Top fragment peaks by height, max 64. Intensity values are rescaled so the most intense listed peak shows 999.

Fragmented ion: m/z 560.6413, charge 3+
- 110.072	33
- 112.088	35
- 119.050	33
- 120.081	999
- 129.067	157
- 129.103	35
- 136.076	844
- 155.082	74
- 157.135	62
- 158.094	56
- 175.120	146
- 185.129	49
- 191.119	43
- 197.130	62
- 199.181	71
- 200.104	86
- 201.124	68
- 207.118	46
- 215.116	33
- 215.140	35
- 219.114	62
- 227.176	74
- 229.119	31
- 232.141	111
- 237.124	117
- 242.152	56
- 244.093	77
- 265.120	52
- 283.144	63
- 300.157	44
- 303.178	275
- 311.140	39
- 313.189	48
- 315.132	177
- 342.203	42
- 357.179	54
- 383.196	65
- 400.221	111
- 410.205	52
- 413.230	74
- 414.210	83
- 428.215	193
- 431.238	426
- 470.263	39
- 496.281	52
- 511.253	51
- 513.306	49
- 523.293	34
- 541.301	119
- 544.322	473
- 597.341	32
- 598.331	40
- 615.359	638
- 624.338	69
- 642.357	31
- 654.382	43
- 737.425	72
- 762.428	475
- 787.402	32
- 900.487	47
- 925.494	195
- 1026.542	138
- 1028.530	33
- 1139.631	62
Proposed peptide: AGADIILTYFALQAGR
Certainty: 0.99
Mods: none
Chemical formula: C77H122N20O22
Calculated monoisotopic mass: 1678.9043 Da
Precursor error: -1.3 ppm
Observed mass: 1678.902 Da
Assignments:
mz,ion
112.088,R-NH3 immonium
120.081,F immonium
129.067,b2
136.076,Y immonium
157.135,internal AL-CO
158.094,y1-NH3
175.120,y1
185.129,internal AL
191.119,internal FA-CO
197.130,internal LT-H2O
199.181,internal II-CO
200.104,b3
201.124,internal DI-CO
215.116,y2-NH3
215.140,internal LT
219.114,internal FA
227.176,internal II
229.119,internal DI
232.141,y2
237.124,internal TY-CO
242.152,internal LQ
244.093,internal GAD
265.120,internal TY
283.144,internal YF-CO
300.157,internal ADI
303.178,y3
311.140,internal YF
313.189,internal ALQ
315.132,b4
342.203,internal DII
357.179,internal GADI
400.221,a5
410.205,b5-H2O
413.230,y4-H2O
414.210,y4-NH3
428.215,b5
431.238,y4
513.306,a6
523.293,b6-H2O
541.301,b6
544.322,y5
598.331,y6-NH3
615.359,y6
654.382,b7
737.425,b8-H2O
762.428,y7
900.487,b9-H2O
925.494,y8
1026.542,y9
1139.631,y10

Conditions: Digestion was done with trypsin. Spectra were acquired by HCD fragmentation.